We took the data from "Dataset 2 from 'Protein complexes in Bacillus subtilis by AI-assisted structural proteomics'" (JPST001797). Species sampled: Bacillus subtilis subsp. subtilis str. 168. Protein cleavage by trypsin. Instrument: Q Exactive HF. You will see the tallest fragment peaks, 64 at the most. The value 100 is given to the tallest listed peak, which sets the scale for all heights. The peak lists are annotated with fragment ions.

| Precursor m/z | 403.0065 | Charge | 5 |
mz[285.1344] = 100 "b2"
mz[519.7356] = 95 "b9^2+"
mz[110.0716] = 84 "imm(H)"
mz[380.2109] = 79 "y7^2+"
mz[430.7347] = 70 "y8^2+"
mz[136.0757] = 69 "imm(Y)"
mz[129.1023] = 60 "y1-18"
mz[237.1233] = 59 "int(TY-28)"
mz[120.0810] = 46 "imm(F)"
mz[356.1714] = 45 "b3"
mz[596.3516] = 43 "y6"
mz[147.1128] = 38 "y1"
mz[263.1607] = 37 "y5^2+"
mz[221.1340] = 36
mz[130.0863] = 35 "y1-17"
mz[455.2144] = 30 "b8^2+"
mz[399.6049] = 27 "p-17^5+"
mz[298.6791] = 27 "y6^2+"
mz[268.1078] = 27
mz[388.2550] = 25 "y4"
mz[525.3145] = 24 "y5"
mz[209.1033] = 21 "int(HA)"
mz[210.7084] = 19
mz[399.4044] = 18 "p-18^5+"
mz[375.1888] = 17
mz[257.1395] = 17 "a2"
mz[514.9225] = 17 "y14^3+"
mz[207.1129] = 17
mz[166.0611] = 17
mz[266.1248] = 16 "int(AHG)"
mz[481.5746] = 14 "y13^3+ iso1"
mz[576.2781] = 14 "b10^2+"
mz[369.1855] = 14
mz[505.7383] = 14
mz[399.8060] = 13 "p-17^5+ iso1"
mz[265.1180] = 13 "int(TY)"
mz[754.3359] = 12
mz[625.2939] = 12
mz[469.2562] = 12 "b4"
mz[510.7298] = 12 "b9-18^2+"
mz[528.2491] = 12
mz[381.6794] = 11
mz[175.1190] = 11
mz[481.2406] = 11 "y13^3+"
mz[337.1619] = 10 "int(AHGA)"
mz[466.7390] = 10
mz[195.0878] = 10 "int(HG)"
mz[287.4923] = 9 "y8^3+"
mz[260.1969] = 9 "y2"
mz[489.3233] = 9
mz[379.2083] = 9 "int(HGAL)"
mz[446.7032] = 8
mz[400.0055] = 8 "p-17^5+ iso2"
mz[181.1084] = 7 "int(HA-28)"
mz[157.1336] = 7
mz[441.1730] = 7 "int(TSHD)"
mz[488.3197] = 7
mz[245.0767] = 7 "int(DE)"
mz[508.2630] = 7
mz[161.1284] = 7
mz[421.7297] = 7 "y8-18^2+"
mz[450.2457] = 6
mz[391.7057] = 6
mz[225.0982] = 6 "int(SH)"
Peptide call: FHALTSHDEITYAHGALK (secure)
Mods: none; Chemical formula: C91H135N25O27; Monoisotopic mass: 2009.9959 Da; Precursor mass error: +0.1 ppm; Share of listed intensity explained: 82%; Backbone bonds with an ion: 13 of 17; Protein: Fumarate hydratase class II (fumC, P07343); Neutral mass: 2009.996 Da; Order taken from the database: F1-H2, S6-D8, G15-A16